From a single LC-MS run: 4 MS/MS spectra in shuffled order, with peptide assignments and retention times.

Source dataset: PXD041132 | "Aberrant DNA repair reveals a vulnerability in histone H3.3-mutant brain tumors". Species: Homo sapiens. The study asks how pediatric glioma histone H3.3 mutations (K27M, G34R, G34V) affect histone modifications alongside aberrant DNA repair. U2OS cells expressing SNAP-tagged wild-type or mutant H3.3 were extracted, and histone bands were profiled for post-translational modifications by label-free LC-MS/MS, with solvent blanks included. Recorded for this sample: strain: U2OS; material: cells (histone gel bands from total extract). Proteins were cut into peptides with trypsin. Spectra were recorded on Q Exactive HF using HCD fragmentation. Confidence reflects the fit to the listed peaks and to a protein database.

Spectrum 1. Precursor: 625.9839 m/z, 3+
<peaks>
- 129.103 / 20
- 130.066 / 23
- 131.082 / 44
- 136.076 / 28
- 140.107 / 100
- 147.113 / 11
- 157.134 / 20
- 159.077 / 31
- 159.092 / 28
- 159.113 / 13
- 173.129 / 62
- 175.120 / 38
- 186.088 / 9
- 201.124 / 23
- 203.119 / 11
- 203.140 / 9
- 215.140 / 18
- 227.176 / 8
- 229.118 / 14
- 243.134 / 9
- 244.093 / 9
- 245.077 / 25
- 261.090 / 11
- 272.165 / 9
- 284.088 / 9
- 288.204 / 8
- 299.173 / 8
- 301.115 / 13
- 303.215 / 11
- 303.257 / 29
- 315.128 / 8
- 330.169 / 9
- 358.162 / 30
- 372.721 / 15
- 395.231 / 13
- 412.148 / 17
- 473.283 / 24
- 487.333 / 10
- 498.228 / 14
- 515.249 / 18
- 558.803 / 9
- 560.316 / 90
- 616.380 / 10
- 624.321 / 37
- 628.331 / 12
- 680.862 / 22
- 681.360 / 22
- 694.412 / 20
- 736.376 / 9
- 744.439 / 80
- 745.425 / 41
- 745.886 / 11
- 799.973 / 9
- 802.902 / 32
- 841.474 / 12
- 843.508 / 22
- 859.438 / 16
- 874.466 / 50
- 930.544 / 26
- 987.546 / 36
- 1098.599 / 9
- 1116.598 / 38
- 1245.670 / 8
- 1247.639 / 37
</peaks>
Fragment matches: 874.466 -> y6 | 131.082 -> a2 | 745.425 -> y5 | 175.120 -> y1 | 1116.598 -> y8 | 1247.639 -> y9 | 624.321 -> y9++ | 987.546 -> y7 | 802.902 -> y12++ | 159.077 -> b2 | 358.162 -> int. LDE | 681.360 -> y10++ 13C | 680.862 -> y10++ | 859.438 -> y13++ | 498.228 -> b5-H2O | 303.215 -> y2 | 616.380 -> y4 | 487.333 -> y3 | 736.376 -> y11-H2O++ | 558.803 -> y8++ | 1098.599 -> y8-H2O | 272.165 -> b3
Leading candidate: SALDEIMEIEEEK[+56.0262]KR
Posterior probability: 85%
Also possible: another sequence or form (15%)
Recorded at 61.6 min

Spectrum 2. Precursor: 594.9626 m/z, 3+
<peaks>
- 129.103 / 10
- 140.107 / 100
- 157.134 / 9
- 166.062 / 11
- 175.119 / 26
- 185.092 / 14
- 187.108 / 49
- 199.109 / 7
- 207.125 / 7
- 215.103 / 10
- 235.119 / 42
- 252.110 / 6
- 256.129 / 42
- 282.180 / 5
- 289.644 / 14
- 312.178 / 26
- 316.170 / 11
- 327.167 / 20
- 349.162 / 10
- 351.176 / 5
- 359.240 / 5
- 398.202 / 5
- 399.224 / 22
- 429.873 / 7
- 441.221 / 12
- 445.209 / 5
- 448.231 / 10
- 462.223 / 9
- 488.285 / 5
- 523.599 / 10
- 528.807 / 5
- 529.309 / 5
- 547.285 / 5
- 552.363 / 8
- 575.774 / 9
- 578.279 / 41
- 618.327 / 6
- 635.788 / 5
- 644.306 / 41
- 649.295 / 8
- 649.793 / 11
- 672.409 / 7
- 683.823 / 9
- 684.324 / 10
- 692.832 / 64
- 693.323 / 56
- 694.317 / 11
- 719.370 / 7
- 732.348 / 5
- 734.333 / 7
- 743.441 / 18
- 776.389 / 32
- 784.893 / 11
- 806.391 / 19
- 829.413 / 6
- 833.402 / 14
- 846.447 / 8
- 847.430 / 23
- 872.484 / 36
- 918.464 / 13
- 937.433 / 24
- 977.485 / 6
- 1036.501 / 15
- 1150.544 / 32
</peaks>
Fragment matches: 692.832 -> y11++ | 187.108 -> a2 | 235.119 -> int. PH | 578.279 -> y4 | 644.306 -> y10++ | 1150.544 -> y9 | 175.119 -> y1 | 312.178 -> y2 | 937.433 -> y7 | 399.224 -> b3 | 806.391 -> y6 | 1036.501 -> y8 | 289.644 -> y4++ | 441.221 -> y3 | 784.893 -> y12++ | 523.599 -> y12+++ | 215.103 -> b2 | 684.324 -> y11-NH3++ | 349.162 -> int. PHN | 448.231 -> int. PHNV | 683.823 -> y11-H2O++ | 575.774 -> y9++ | 462.223 -> y11+++ | 846.447 -> b7 | 207.125 -> int. PH-CO | 829.413 -> b7-NH3 | 977.485 -> b8 | 252.110 -> int. HN | 635.788 -> y10-NH3++ | 282.180 -> int. K[+56.0262]P | 351.176 -> int. HNV
Leading candidate: DVK[+56.0262]PHNVMIDHEHR
Posterior probability: 90%
Recorded at 38.8 min

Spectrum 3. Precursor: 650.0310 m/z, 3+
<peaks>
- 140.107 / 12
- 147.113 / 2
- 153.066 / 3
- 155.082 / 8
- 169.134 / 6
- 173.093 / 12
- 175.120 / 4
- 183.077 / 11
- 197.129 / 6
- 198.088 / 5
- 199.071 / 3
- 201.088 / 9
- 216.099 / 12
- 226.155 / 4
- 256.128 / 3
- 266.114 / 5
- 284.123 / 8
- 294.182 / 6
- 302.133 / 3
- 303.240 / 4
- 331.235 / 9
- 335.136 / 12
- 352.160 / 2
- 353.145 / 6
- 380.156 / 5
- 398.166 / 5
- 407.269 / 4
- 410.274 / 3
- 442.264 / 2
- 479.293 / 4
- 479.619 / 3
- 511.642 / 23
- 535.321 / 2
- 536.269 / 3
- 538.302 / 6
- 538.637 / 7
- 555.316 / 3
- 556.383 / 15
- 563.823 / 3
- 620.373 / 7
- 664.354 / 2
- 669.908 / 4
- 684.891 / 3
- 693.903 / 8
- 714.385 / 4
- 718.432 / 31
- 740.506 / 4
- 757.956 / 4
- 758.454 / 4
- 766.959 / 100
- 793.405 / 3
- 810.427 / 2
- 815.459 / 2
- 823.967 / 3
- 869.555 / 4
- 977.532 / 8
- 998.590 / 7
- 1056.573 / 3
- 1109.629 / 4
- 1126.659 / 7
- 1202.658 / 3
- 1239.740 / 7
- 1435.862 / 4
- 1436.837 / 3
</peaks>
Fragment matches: 766.959 -> y12++ | 718.432 -> y11++ | 556.383 -> y4 | 173.093 -> a2 | 216.099 -> int. TN | 183.077 -> b2-H2O | 331.235 -> y2 | 201.088 -> b2 | 284.123 -> b3-H2O | 1126.659 -> y8 | 998.590 -> y7 | 620.373 -> y9++ | 1239.740 -> y9 | 294.182 -> int. PPV | 197.129 -> int. PV | 169.134 -> int. PV-CO | 198.088 -> int. TN-H2O | 398.166 -> b4-H2O | 407.269 -> int. PPVI | 758.454 -> y12-NH3++ | 869.555 -> y6 | 740.506 -> y5 | 1109.629 -> y8-NH3 | 1435.862 -> y11 | 757.956 -> y12-H2O++ | 226.155 -> int. PK | 669.908 -> y10++ | 823.967 -> y13++ | 563.823 -> y8++ | 555.316 -> y8-NH3++ | 302.133 -> b3 | 410.274 -> int. K[+56.0262]PK | 147.113 -> y1 | 815.459 -> y13-NH3++
Leading candidate: EATNPPVIQEEK[+56.0262]PKK[+56.0262]K
Posterior probability: 85%
Also possible: another sequence or form (15%)
Recorded at 44.1 min

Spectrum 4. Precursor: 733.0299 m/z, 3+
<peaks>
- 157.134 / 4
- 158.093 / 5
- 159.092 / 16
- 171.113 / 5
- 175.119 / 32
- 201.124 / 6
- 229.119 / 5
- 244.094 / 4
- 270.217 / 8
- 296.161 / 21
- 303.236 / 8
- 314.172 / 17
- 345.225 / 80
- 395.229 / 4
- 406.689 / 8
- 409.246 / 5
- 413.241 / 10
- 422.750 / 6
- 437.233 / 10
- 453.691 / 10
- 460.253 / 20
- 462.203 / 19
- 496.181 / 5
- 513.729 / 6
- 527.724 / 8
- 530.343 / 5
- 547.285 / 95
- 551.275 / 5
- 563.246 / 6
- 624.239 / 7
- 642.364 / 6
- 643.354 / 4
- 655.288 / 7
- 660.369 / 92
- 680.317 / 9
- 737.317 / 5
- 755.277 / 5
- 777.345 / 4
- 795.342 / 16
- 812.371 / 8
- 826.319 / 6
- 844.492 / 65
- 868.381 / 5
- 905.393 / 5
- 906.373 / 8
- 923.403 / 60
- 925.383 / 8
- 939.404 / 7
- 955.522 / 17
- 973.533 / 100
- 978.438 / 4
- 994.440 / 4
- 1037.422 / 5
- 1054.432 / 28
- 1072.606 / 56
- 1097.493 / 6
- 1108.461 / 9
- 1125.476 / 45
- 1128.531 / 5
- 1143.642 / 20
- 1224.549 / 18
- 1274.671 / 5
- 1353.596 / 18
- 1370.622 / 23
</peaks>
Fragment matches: 973.533 -> y8 | 547.285 -> y5 | 660.369 -> y6 | 345.225 -> y3 | 844.492 -> y7 | 923.403 -> b7 | 1072.606 -> y9 | 1125.476 -> b9 | 175.119 -> y1 | 1054.432 -> b8 | 296.161 -> int. EK[+56.0262]-H2O | 460.253 -> y4 | 1143.642 -> y10 | 462.203 -> b7++ | 1224.549 -> b10 | 1353.596 -> b11 | 955.522 -> y8-H2O | 314.172 -> int. EK[+56.0262] | 795.342 -> b6 | 159.092 -> imm(W) | 453.691 -> b7-NH3++ | 413.241 -> int. VEK[+56.0262] | 437.233 -> b3 | 680.317 -> b5 | 1108.461 -> b9-NH3 | 527.724 -> b8++ | 906.373 -> b7-NH3 | 422.750 -> y7++ | 1097.493 -> a9 | 563.246 -> b9++ | 201.124 -> int. LS | 642.364 -> y6-H2O | 551.275 -> b4 | 1037.422 -> b8-NH3 | 496.181 -> int. HNED | 229.119 -> int. VE | 171.113 -> int. AV | 905.393 -> b7-H2O | 1274.671 -> y11 | 158.093 -> y1-NH3 | 244.094 -> int. NE | 395.229 -> int. VEK[+56.0262]-H2O
Leading candidate: WLHNEDQMAVEK[+56.0262]LSDGIR
Posterior probability: 90%
Recorded at 58.9 min